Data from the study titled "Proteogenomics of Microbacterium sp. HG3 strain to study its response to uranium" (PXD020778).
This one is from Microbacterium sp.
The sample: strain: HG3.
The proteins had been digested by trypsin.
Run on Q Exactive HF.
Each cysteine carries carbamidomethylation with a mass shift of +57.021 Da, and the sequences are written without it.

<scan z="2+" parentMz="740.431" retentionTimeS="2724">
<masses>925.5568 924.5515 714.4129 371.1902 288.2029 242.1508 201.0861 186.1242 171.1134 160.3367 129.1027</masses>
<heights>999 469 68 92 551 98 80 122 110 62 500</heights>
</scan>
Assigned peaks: {"171.1134": "b2", "186.1242": "int(GK)", "201.0861": "int(AE)", "242.1508": "b3", "288.2029": "y2", "371.1902": "b4", "714.4129": "y6", "924.5515": "y8"}
Best candidate: LGAEGKPLPITDLR, fairly confident, 90%
Formula: C66H114N18O20
Calculated monoisotopic mass: 1478.8457 Da
Explained intensity: 50%
Residues the ladder does not order: L1-G2, G5-K6, P7-L8, P9-D12, L13-R14